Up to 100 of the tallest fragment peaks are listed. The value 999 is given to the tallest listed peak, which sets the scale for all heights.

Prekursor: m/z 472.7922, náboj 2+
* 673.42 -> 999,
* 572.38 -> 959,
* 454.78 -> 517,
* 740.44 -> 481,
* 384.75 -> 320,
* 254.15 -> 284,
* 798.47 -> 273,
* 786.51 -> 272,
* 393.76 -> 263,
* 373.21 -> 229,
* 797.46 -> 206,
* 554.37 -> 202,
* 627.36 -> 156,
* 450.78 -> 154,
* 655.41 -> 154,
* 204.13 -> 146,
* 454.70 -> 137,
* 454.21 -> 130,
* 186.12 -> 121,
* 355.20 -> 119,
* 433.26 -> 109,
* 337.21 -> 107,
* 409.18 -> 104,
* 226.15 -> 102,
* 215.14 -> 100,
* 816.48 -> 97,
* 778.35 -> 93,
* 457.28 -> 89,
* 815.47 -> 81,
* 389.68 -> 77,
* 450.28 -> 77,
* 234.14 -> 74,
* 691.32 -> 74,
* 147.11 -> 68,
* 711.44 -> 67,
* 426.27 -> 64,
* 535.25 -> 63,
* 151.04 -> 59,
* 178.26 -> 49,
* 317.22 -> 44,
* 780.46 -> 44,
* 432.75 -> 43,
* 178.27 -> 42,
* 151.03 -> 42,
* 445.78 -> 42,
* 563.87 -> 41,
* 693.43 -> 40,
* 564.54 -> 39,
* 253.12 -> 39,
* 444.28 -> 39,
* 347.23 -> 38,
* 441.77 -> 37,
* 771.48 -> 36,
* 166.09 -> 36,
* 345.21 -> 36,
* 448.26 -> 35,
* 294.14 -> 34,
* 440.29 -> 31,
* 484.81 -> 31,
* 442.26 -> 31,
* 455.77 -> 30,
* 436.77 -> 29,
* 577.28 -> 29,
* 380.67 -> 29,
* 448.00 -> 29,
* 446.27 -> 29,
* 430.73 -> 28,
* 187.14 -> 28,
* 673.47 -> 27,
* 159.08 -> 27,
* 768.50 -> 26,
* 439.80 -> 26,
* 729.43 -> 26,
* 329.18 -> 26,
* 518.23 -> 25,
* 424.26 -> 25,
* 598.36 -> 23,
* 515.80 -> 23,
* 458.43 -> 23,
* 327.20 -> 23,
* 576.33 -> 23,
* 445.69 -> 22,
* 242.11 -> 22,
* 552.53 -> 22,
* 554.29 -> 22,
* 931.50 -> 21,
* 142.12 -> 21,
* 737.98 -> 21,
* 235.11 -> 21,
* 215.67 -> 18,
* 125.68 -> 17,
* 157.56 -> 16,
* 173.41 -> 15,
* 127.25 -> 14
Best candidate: GTITPKISK (confidence 0.99)
Modified residues: none
Molecular formula: C42H77N11O13
Calculated monoisotopic mass: 943.5702 Da
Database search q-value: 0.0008
Source protein: Target of Nesh-SH3 (ABI3BP, Q7Z7G0)
Organism: Homo sapiens
Neutral mass: 943.570 Da
Interpreted peaks: y1 = 147.11, b2 = 159.08, internal-TI-CO = 187.14, internal-TI = 215.14, internal-PK = 226.15, y2 = 234.14, b3-H2O = 254.15, internal-TPK = 327.20, y6++ = 337.21, a4 = 345.21, y3 = 347.23, b4-H2O = 355.20, b4 = 373.21, y7-H2O++ = 384.75, y7++ = 393.76, internal-PKIS = 426.27, internal-ITPK = 440.29, y8++ = 444.28, y5-H2O = 554.37, y5 = 572.38, b6 = 598.36, y6-H2O = 655.41, y6 = 673.42, b7-H2O = 693.43, b7 = 711.44, y7-H2O = 768.50, b8-H2O = 780.46, y7 = 786.51, b8 = 798.47

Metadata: The material is from Homo sapiens. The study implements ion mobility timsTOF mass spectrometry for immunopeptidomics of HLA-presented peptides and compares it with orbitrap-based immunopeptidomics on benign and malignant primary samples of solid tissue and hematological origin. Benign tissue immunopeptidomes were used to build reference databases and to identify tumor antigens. Recorded for this sample: extract: HLA ligand immunoaffinity purification; method: Orbitrap Fusion Lumos DDA. The workflow contained no protease digestion step. Fragmentation method: CID.